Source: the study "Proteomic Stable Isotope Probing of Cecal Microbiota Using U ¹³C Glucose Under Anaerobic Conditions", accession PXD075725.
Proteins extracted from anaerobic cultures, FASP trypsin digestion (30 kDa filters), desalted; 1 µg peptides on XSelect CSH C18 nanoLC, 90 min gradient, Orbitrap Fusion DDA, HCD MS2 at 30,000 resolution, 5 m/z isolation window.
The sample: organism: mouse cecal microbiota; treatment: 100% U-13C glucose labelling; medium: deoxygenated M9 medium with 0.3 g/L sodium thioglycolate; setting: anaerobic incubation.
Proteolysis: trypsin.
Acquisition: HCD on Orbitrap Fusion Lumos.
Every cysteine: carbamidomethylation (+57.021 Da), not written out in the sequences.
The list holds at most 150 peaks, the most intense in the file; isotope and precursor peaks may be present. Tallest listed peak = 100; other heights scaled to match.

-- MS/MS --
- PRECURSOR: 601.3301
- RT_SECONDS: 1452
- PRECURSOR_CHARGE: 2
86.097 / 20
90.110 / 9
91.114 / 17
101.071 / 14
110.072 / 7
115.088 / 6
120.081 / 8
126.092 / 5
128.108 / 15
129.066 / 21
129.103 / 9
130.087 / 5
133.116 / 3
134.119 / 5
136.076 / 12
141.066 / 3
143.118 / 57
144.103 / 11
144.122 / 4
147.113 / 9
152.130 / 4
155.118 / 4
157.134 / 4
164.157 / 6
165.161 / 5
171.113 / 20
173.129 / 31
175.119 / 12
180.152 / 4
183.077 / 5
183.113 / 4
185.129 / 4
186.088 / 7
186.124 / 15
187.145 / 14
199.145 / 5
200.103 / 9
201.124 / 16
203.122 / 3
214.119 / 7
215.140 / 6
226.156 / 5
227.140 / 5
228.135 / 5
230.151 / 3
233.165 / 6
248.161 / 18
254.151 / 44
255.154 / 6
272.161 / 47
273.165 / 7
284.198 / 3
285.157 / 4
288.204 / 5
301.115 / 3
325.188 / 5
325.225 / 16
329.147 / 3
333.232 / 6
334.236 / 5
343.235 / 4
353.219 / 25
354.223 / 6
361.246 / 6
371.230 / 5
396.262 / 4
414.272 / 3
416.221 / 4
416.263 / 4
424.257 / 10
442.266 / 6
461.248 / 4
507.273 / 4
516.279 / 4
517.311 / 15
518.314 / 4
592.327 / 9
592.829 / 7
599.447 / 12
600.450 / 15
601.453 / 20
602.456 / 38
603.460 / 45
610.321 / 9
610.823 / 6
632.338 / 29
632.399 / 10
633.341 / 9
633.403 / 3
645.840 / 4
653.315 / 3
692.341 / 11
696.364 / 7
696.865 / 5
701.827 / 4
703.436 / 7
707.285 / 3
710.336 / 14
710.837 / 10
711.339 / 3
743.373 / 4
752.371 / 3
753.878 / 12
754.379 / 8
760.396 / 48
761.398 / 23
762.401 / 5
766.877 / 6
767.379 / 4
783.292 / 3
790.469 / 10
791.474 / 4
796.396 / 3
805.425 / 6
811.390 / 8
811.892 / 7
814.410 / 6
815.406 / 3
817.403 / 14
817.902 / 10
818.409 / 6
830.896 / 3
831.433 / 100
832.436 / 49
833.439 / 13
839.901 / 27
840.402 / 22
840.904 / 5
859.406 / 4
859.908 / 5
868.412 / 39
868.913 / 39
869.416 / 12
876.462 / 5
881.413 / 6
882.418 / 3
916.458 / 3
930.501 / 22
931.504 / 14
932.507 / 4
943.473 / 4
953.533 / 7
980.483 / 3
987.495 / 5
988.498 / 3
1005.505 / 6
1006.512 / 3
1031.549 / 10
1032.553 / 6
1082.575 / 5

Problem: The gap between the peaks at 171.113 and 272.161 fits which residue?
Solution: The difference is 101.048, which corresponds to threonine (T), residue mass 101.048.

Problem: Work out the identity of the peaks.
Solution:
imm. L/I: 86.097
imm. Q: 101.071
a2: 143.118
a2 isotope: 144.122
b2: 171.113
int TV-28: 173.129
y1: 175.119
int TV-18: 183.113
int LT-28: 187.145
int AQ: 200.103
int TV: 201.124
int LT: 215.140
b3-18: 254.151
b3-18 isotope: 255.154
b3: 272.161
b3 isotope: 273.165
y2: 288.204
a4: 343.235
b4-18: 353.219
b4-18 isotope: 354.223
b4: 371.230
a5: 414.272
y7^2: 416.221
y3: 416.263
b5-18: 424.257
b5: 442.266
y9-18^2: 507.273
y9^2: 516.279
y4: 517.311
y4 isotope: 518.314
parent-18^2: 592.327
parent-18^2 isotope: 592.829
y5: 632.338
y5 isotope: 633.341
y6-17: 743.373
y6: 760.396
y6 isotope: 761.398
y6 2nd isotope: 762.401
y7-17: 814.410
y7-17 isotope: 815.406
y7: 831.433
y7 isotope: 832.436
y7 2nd isotope: 833.439
y8: 930.501
y8 isotope: 931.504
y8 2nd isotope: 932.507
y9: 1031.549
y9 isotope: 1032.553

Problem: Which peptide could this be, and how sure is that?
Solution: GLTVAQDTQLR - secure, 99%

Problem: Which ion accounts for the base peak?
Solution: mz=831.433; ion=y7; description=the last 7 residues (AQDTQLR), charge 1+